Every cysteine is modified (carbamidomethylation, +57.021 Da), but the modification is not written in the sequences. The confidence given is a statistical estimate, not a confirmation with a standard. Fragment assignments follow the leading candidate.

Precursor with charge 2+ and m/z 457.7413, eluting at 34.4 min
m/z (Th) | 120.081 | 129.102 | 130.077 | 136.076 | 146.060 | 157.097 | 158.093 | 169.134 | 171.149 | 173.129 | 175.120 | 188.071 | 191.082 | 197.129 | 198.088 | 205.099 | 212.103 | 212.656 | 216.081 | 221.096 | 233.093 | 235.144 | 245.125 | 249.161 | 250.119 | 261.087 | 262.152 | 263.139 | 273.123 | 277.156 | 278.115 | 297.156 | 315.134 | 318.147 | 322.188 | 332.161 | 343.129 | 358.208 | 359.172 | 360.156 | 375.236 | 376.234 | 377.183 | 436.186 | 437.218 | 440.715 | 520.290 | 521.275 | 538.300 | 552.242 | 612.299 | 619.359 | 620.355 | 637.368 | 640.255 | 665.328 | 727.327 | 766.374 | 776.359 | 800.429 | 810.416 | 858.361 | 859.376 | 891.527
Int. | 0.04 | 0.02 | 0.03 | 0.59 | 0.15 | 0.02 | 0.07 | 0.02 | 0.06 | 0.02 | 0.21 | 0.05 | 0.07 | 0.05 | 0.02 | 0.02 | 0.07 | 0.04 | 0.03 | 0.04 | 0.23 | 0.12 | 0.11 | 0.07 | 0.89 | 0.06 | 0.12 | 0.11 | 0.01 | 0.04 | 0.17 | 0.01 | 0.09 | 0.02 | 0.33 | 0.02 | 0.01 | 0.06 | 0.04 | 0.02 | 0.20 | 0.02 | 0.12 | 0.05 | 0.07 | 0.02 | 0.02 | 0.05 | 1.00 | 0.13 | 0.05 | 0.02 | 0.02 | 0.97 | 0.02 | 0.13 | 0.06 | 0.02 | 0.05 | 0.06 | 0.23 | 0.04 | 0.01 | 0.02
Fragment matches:
ion	m/z
y(1)+	175.120
y(2)+	262.152
y(3)+	375.236
y(4)+	538.300
y(5)+	637.368
y(6)+	800.429
b(2)+	278.115
b(3)+	377.183
y(1)-NH3+	158.093
y(2)-NH3+	245.125
y(3)-NH3+	358.208
y(4)-H2O+	520.290
y(4)-NH3+	521.275
y(5)-H2O+	619.359
b(2)-NH3+	261.087
b(3)-H2O+	359.172
b(3)-NH3+	360.156
a(2)+	250.119
int YV-CO	235.144
int YL-CO	249.161
int YV	263.139
int YL	277.156
imm(Y)	136.076
Matches:
  NYVYLSR - confident
Modifications: none; Formula: C42H63N11O12; Calculated mass: 913.4658 Da; Explained intensity: 68%; Backbone bonds with an ion: 6 of 6; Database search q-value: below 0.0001; From protein: Choloylglycine hydrolase family protein (BruAb1_1463, Q57C43); Protein's organism: Brucella abortus; Residues whose order the peaks leave open: none

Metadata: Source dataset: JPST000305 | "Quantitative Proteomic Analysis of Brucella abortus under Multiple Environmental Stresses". Species: Brucella abortus. Conditions of this sample: strain: 104-M; material: cells. Peptides were produced with trypsin as the protease. These spectra were measured on Q Exactive.